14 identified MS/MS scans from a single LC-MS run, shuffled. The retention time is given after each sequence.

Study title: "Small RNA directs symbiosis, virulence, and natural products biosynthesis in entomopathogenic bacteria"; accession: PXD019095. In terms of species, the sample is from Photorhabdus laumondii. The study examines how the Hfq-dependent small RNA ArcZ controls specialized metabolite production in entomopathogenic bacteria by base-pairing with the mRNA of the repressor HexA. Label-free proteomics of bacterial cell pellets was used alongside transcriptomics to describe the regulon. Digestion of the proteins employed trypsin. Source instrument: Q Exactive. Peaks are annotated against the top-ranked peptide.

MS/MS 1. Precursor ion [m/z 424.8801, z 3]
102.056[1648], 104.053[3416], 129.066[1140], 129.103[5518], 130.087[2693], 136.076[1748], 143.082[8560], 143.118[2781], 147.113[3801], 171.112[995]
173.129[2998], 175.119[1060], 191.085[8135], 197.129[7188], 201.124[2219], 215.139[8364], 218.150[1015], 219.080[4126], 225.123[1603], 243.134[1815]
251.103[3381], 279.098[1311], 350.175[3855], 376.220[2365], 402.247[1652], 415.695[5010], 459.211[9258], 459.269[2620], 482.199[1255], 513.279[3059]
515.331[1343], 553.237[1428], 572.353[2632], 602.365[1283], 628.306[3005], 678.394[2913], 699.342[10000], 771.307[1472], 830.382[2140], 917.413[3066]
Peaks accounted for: a1 at 102.056, imm M at 104.053, y1-H2O at 129.103, y1-NH3 at 130.087, internal-AA at 143.082, y1 at 147.113, internal-SM-CO at 191.085, y2-NH3 at 201.124, a2 at 215.139, y2 at 218.150, internal-SM at 219.080, b2-H2O at 225.123, b2 at 243.134, y7^2+ at 350.175, y4 at 376.220, y8^2+ at 415.695, y9^2+ at 459.211, y5 at 513.279, y6 at 628.306, y7 at 699.342, y8 at 830.382, y9 at 917.413
Candidate: ELISMADHSAAK (99%)
tR = 21.8 min

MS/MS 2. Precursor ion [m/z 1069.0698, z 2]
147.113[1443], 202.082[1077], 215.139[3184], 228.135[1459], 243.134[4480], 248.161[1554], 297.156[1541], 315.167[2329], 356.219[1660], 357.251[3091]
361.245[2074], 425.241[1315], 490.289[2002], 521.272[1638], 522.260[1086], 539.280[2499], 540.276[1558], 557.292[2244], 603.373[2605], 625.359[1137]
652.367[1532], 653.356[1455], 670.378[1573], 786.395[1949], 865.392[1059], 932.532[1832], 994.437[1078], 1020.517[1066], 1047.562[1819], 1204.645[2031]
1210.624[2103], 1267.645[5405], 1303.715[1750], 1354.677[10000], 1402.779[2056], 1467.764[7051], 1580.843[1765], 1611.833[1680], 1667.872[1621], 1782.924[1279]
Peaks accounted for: y1 at 147.113, internal-NS at 202.082, a2 at 215.139, internal-LN at 228.135, b2 at 243.134, y2 at 248.161, internal-LNS-H2O at 297.156, internal-LNS at 315.167, b3 at 356.219, y3 at 361.245, y4 at 490.289, b5-H2O at 539.280, b5-H2O isotope at 540.276, b5 at 557.292, y5 at 603.373, b6-H2O at 652.367, b6-NH3 at 653.356, b6 at 670.378, y8 at 932.532, y9 at 1047.562, y10 at 1210.624, y11 at 1267.645, y12 at 1354.677, y13 at 1467.764, y14 at 1580.843, y15 at 1667.872
Candidate: ELLNSLLSGYDSEILELTK (99%)
tR = 78.5 min

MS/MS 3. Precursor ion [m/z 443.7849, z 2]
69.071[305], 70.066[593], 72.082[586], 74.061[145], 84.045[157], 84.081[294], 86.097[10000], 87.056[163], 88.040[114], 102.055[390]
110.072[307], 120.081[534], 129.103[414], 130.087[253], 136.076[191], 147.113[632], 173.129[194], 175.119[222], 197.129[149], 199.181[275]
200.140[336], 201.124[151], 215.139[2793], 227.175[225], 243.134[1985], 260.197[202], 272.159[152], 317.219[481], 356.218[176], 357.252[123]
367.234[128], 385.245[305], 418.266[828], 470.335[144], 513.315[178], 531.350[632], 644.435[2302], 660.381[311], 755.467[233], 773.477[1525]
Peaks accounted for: imm T at 74.061, imm E-H2O at 84.045, imm K-NH3 at 84.081, imm L/I at 86.097, imm E at 102.055, y1-H2O at 129.103, y1-NH3 at 130.087, y1 at 147.113, internal-LL-CO at 199.181, y4-NH3^2+ at 201.124, a2 at 215.139, internal-LL at 227.175, b2 at 243.134, y2 at 260.197, internal-LTG at 272.159, y3 at 317.219, b3 at 356.218, internal-LLTG at 385.245, y4 at 418.266, y5 at 531.350, y6 at 644.435, y7-H2O at 755.467, y7 at 773.477
Candidate: IELLTGIK (99%)
tR = 43.5 min

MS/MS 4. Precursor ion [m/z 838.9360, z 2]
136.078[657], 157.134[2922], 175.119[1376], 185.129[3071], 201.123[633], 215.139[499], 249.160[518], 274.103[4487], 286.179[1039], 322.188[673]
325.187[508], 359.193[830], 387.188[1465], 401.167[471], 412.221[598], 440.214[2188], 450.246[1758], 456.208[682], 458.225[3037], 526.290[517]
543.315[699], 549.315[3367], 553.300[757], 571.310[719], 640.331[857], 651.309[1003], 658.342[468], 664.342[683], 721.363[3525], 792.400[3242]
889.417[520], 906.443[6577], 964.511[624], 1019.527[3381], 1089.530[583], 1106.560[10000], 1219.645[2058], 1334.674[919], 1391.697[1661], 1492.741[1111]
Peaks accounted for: a2 at 157.134, y1 at 175.119, b2 at 185.129, internal-IS at 201.123, internal-LT at 215.139, internal-TGD at 274.103, b3 at 286.179, y2 at 322.188, b4-H2O at 325.187, internal-LTGD at 387.188, b5-H2O at 440.214, y4 at 450.246, b5 at 458.225, a6 at 543.315, y5 at 549.315, b6-H2O at 553.300, b6 at 571.310, b7-H2O at 640.331, b7 at 658.342, y6 at 664.342, y7 at 721.363, y8 at 792.400, y9-NH3 at 889.417, y9 at 906.443, y10 at 1019.527, y11-NH3 at 1089.530, y11 at 1106.560, y12 at 1219.645, y13 at 1334.674, y14 at 1391.697, y15 at 1492.741
Candidate: ALTGDISLNAGDVGAFR (99%)
tR = 51.8 min

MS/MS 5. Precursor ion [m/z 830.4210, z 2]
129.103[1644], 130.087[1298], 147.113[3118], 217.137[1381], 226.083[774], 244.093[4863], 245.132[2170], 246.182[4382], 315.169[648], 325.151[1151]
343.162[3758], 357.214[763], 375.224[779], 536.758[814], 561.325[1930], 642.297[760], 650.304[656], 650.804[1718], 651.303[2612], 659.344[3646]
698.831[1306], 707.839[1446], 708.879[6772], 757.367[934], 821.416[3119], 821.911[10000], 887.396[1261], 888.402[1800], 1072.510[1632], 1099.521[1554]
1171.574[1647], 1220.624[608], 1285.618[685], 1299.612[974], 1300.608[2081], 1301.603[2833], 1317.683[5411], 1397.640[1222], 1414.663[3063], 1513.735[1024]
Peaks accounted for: y1-H2O at 129.103, y1-NH3 at 130.087, y1 at 147.113, b2-H2O at 226.083, b2 at 244.093, y2 at 246.182, a3 at 315.169, b3-H2O at 325.151, b3 at 343.162, y3-H2O at 357.214, y3 at 375.224, y5 at 561.325, y12^2+ at 659.344, b13-H2O^2+ at 698.831, b13^2+ at 707.839, y13^2+ at 708.879, b14^2+ at 757.367, precursor-H2O^2+ at 821.416, precursor-NH3^2+ at 821.911, b10 at 1099.521, y11 at 1220.624, b12 at 1285.618, y12 at 1317.683, b13-NH3 at 1397.640, b13 at 1414.663, b14 at 1513.735
Candidate: QDVPSFRPGDSVEVK (99%)
tR = 30.4 min

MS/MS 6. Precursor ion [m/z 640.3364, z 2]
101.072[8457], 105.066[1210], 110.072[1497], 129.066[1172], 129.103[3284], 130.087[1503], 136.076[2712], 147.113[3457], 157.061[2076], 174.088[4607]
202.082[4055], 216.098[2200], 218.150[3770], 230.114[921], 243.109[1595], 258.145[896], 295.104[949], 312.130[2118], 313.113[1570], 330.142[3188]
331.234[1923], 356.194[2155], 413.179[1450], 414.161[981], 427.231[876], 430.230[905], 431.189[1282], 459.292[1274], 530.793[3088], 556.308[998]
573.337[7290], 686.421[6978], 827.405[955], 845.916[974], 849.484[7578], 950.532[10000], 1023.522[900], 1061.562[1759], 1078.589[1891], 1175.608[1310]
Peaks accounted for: imm Q at 101.072, y1-H2O at 129.103, y1-NH3 at 130.087, imm Y at 136.076, y1 at 147.113, a2 at 174.088, b2 at 202.082, internal-SQ at 216.098, y2 at 218.150, internal-QT at 230.114, internal-NQ at 243.109, b3-H2O at 312.130, b3-NH3 at 313.113, b3 at 330.142, y3 at 331.234, internal-INQ at 356.194, b4-H2O at 413.179, b4-NH3 at 414.161, internal-NQLA at 427.231, b4 at 431.189, y4 at 459.292, y9-H2O^2+ at 530.793, y5-NH3 at 556.308, y5 at 573.337, y6 at 686.421, y7 at 849.484, y8 at 950.532, y9-NH3 at 1061.562, y9 at 1078.589
Candidate: NSQTYINQLAK (99%)
tR = 27.1 min

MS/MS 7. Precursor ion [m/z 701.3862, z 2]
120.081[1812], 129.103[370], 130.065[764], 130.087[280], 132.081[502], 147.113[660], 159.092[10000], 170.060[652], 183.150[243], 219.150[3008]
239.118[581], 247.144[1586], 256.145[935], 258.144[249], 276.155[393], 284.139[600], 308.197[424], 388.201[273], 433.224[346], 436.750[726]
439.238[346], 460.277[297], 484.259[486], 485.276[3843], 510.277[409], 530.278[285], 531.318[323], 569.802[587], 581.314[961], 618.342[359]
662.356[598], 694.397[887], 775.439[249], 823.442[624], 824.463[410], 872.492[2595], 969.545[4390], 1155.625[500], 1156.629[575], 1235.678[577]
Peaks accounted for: imm F at 120.081, y1-H2O at 129.103, y1-NH3 at 130.087, y1 at 147.113, imm W at 159.092, a2 at 219.150, b2 at 247.144, internal-WP-CO at 256.145, y2-H2O at 258.144, y2 at 276.155, internal-WP at 284.139, internal-PPI at 308.197, b3 at 433.224, y8^2+ at 436.750, internal-PPIM at 439.238, y4 at 460.277, internal-PIMAA at 484.259, y9^2+ at 485.276, internal-PPIMA at 510.277, b4 at 530.278, y5 at 531.318, y10-NH3^2+ at 569.802, internal-PPIMAA at 581.314, y6 at 662.356, y7 at 775.439, y8 at 872.492, y9 at 969.545, y10 at 1155.625, y10 isotope at 1156.629
Candidate: FVWPPIMAAIEK (99%)
tR = 74.7 min

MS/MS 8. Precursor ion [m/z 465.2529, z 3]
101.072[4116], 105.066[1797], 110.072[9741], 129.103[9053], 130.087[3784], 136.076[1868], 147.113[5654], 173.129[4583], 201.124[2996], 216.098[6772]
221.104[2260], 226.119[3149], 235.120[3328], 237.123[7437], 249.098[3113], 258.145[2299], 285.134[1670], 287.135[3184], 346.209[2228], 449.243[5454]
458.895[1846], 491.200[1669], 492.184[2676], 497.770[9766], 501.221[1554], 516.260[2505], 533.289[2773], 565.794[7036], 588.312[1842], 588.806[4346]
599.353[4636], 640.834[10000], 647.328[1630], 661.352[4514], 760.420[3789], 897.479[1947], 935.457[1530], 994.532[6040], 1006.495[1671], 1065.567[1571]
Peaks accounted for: imm Q at 101.072, imm H at 110.072, y1-H2O at 129.103, y1-NH3 at 130.087, y1 at 147.113, a2 at 173.129, b2 at 201.124, internal-SQ at 216.098, internal-PH at 235.120, y2-NH3 at 258.145, internal-SQA at 287.135, y3 at 346.209, y8^2+ at 449.243, y9^2+ at 497.770, b10-NH3^2+ at 516.260, y10^2+ at 533.289, y11-H2O^2+ at 588.312, y11-NH3^2+ at 588.806, y12^2+ at 640.834, y6 at 661.352, y7 at 760.420, y8 at 897.479, y9 at 994.532, y10 at 1065.567
Candidate: ISQAPHVSEVAQK (99%)
tR = 16.2 min

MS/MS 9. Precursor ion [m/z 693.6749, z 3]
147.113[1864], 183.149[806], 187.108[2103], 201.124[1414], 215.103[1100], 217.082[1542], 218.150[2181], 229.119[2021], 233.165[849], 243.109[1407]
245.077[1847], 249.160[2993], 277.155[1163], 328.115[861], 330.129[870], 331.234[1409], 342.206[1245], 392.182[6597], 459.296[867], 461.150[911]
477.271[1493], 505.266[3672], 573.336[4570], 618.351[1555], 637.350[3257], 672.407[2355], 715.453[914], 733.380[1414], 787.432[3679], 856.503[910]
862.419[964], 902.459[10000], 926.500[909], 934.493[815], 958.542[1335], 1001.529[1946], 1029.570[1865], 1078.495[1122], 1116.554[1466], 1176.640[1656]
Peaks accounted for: y1 at 147.113, internal-DV-CO at 187.108, y2-NH3 at 201.124, internal-DV at 215.103, internal-TD at 217.082, y2 at 218.150, internal-DL at 229.119, internal-NQ at 243.109, internal-DE at 245.077, a2 at 249.160, b2 at 277.155, internal-DVD at 330.129, y3 at 331.234, internal-DLL at 342.206, b3 at 392.182, y4 at 459.296, internal-DETD at 461.150, a4 at 477.271, b4 at 505.266, y5 at 573.336, b5 at 618.351, y6 at 672.407, b6 at 733.380, y7 at 787.432, b7 at 862.419, y8 at 902.459, y9 at 1001.529, b9 at 1078.495, y10 at 1116.554
Candidate: IYDLLDETDVDDVNQLAK (99%)
Looks chimeric with: LPFADQSLAGVLR/2 at m/z 693.89, with y7 at 715.453, y9 at 958.542, y10 at 1029.570, y11 at 1176.640
tR = 59.0 min

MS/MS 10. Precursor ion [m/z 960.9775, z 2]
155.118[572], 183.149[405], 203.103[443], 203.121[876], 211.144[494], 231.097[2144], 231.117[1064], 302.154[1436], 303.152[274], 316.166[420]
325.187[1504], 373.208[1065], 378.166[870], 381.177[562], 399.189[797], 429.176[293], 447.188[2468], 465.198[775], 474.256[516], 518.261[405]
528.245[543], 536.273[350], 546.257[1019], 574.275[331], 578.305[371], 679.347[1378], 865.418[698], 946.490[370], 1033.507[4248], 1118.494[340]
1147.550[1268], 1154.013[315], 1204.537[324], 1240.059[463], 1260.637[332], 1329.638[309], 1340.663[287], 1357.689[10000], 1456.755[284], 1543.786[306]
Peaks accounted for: internal-PL-CO at 183.149, a2 at 203.103, internal-PL at 211.144, b2 at 231.097, internal-PLN at 325.187, b3 at 378.166, b4-H2O at 447.188, b4 at 465.198, b5-H2O at 546.257, y10^2+ at 574.275, y4 at 578.305, y12^2+ at 679.347, y7 at 865.418, y9 at 1033.507, y10 at 1147.550, y11 at 1260.637, y12-NH3 at 1340.663, y12 at 1357.689, y13 at 1456.755, y14 at 1543.786
Candidate: TEFSVPLNPAGTEFQQR (99%)
Looks chimeric with: VMAVATASC[+57.0215]AEDETIHNMPFEVTPEK/3 at m/z 959.78, with b2 at 231.117, b3 at 302.154, y3 at 373.208, y4 at 474.256, y8 at 946.490
tR = 50.7 min

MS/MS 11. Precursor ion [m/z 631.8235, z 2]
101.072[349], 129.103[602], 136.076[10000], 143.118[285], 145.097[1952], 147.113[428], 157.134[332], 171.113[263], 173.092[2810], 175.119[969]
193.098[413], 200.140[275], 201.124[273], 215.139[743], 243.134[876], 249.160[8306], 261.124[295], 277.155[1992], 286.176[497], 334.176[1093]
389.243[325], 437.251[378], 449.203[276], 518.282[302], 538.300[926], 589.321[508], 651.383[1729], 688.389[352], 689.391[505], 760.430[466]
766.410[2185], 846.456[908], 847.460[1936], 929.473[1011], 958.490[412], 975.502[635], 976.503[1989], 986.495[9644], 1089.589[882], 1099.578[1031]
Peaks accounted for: imm Y at 136.076, internal-LG-CO at 143.118, internal-LG at 171.113, y1 at 175.119, internal-LT at 215.139, a2 at 249.160, b2 at 277.155, b3 at 334.176, y3 at 437.251, internal-LGYD at 449.203, y4 at 538.300, y5 at 651.383, y6 at 766.410, y7 at 929.473, y8 at 986.495, y9 at 1099.578
Candidate: YLGYDLTYVR (99%)
Looks chimeric with: TAIESAVAELEK/2 at m/z 630.84, with y1 at 147.113, b2 at 173.092, b3 at 286.176, y3 at 389.243, y4 at 518.282, y5 at 589.321, y6 at 688.389, y8 at 846.456, y9 at 975.502
tR = 46.0 min

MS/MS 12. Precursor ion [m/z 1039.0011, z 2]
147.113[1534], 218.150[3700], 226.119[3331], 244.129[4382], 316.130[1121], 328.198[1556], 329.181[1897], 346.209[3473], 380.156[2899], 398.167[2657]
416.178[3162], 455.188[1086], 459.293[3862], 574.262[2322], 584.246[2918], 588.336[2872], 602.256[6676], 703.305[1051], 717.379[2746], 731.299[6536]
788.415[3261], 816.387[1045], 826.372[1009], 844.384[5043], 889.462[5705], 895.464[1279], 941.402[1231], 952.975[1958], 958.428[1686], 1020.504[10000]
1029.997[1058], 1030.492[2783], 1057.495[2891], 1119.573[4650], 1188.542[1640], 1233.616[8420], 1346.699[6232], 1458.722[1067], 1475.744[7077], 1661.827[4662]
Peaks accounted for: y1 at 147.113, y2 at 218.150, internal-DK at 244.129, internal-WE at 316.130, y3-H2O at 328.198, y3-NH3 at 329.181, y3 at 346.209, b4-H2O at 398.167, b4 at 416.178, y4 at 459.293, a5 at 574.262, b5-H2O at 584.246, y5 at 588.336, b5 at 602.256, a6 at 703.305, y6 at 717.379, b6 at 731.299, y7 at 788.415, a7 at 816.387, b7-H2O at 826.372, b7 at 844.384, y8 at 889.462, y15^2+ at 895.464, b8-NH3 at 941.402, y16^2+ at 952.975, b8 at 958.428, y9 at 1020.504, precursor-H2O^2+ at 1029.997, precursor-NH3^2+ at 1030.492, b9 at 1057.495, y10 at 1119.573, b10 at 1188.542, y11 at 1233.616, y12 at 1346.699, y13-NH3 at 1458.722, y13 at 1475.744, y14 at 1661.827
Candidate: GDDKWELNVMTAEELQAK (99%)
tR = 50.1 min

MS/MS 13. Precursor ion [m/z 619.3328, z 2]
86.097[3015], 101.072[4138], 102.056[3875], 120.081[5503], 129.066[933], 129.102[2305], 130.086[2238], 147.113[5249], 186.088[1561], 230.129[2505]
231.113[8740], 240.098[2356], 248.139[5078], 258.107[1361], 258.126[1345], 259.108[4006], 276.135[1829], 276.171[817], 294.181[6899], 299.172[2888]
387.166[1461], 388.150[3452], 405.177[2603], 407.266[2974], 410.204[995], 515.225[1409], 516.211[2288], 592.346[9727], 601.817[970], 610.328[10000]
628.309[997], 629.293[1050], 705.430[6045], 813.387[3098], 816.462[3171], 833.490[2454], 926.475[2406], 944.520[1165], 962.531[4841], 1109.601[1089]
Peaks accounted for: imm L/I at 86.097, a1 at 101.072, imm E at 102.056, imm F at 120.081, y1-H2O at 129.102, y1-NH3 at 130.086, y1 at 147.113, internal-GQ at 186.088, internal-EQ-H2O at 240.098, a2 at 248.139, internal-EQ at 258.107, b2-H2O at 258.126, b2-NH3 at 259.108, b2 at 276.135, y2-H2O at 276.171, y2 at 294.181, internal-QLG at 299.172, b3-H2O at 387.166, b3-NH3 at 388.150, b3 at 405.177, y3 at 407.266, b4-H2O at 515.225, b4-NH3 at 516.211, y5 at 592.346, precursor-H2O^2+ at 610.328, b5-H2O at 628.309, b5-NH3 at 629.293, y6 at 705.430, b7-H2O at 813.387, y7-NH3 at 816.462, y7 at 833.490, b8-H2O at 926.475, y8 at 962.531, y9 at 1109.601
Candidate: QFEQLGQLFK (99%)
tR = 53.8 min

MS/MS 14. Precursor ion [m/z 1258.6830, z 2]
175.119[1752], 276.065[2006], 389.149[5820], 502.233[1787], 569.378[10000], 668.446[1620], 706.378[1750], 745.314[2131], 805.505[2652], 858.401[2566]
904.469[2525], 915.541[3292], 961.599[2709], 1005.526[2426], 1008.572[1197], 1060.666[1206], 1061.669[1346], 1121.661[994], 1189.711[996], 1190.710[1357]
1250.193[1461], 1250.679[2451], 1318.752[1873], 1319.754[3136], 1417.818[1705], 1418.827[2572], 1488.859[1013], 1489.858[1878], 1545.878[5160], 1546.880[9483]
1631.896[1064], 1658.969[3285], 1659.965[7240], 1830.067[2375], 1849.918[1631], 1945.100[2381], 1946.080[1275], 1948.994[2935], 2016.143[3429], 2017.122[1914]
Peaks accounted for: y1 at 175.119, b2 at 276.065, b3 at 389.149, b4 at 502.233, y5 at 569.378, y6 at 668.446, b7 at 745.314, y7 at 805.505, b8 at 858.401, y9 at 961.599, y10 at 1060.666, y10 isotope at 1061.669, y11 at 1189.711, y11 isotope at 1190.710, y12 at 1318.752, y13 at 1417.818, y13 isotope at 1418.827, y14 at 1488.859, y15 at 1545.878, y15 isotope at 1546.880, y16 at 1658.969
Candidate: C[+57.0215]DLIADGIIGAVEEVGVHVPVVVR (99%)
tR = 80.4 min